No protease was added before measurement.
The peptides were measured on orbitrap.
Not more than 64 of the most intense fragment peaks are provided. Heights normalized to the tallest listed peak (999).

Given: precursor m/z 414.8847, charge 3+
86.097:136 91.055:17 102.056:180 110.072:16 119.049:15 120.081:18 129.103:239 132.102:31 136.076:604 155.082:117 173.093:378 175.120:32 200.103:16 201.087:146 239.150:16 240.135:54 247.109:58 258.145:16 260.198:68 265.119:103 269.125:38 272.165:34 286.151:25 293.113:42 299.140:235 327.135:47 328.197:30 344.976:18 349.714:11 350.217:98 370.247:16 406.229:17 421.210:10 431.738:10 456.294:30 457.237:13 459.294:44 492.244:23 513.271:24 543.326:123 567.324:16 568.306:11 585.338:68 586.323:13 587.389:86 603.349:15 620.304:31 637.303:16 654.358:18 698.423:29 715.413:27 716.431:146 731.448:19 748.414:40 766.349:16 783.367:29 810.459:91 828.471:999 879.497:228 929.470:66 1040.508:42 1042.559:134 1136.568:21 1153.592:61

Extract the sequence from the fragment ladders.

Precursor (3+) at m/z 414.8847: neutral mass 1241.632 Da.

y series, C-terminal end first, starting from the mass of water plus a proton (19.018):
y1 132.102: +113.084 = L/I
y2 260.198: +128.096 = K
y4 459.294: +199.096 = a gap, perhaps A + Q
y5 587.389: +128.095 = K
y6 716.431: +129.042 = E
y7 879.497: +163.066 = Y
y8 1042.559: +163.062 = Y
Delta (MH+ - last y): 200.08 = a gap, perhaps A + E, or C + P

Together the steps give [200.08]YYEK[199.096]KL, with each open stretch written as its mass. Each L may be isoleucine.

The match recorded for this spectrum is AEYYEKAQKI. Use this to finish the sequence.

200.08: AE, 200.080 by calculation
199.096: AQ, 199.096 by calculation
The whole peptide comes to 1241.629 Da, against 1241.632 measured.

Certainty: 0.99
Ions assigned: 86.097: Imm-L/I; 102.056: Imm-E; 132.102: y1; 136.076: Imm-Y; 173.093: a2; 200.103: AQ internal; 201.087: b2; 240.135: EK-18 internal; 258.145: EK internal; 260.198: y2; 265.119: EY-28 internal; 293.113: EY internal; 299.140: YY-28 internal; 327.135: YY internal; 328.197: KAQ internal; 349.714: y6-18^2; 370.247: y3-18; 421.210: YEK internal; 431.738: y7-17^2; 456.294: KAQK internal; 459.294: y4; 492.244: YEKA internal; 513.271: y8-17^2; 587.389: y5; 698.423: y6-18; 716.431: y6; 766.349: b6-18; 879.497: y7; 1042.559: y8; 1153.592: y9-18